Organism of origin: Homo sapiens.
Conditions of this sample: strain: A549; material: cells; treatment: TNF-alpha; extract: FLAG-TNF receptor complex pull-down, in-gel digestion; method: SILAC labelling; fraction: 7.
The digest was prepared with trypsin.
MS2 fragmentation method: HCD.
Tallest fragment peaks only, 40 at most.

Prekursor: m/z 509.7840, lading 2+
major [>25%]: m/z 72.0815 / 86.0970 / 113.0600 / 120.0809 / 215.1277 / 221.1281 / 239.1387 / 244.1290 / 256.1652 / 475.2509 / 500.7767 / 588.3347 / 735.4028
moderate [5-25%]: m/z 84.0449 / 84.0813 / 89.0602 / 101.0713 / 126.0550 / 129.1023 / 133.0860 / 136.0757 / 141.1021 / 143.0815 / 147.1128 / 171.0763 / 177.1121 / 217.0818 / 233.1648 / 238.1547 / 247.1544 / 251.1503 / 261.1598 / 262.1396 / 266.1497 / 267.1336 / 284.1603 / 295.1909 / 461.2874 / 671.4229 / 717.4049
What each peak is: imm L/I = 86.0970 | y7 = 735.4028 | imm F = 120.0809 | y5 = 475.2509 | a2 = 256.1652 | y6 = 588.3347 | p-18^2+ = 500.7767 | imm V = 72.0815 | y2-18 = 244.1290 | y2 = 262.1396 | a1 = 143.0815 | y1 = 147.1128 | b2-17 = 267.1336 | y1-18 = 129.1023 | imm Q = 101.0713 | imm Q-17 = 84.0449 | int IF-28 = 233.1648 | b2 = 284.1603 | imm K-17 = 84.0813 | b2-18 = 266.1497 | b1 = 171.0763 | int IF = 261.1598
Candidate peptides: {"[Acetyl]-QIFLGGVDK": "99%"}
PTMs: acetylation on the N-terminus; Molecular formula: C47H75N11O14; Calculated mass: 1017.5495 Da; Precursor error: +3.9 ppm; Explained intensity: 66%; Backbone bonds with an ion: 6 of 8; Residues the ladder does not order: G5-V7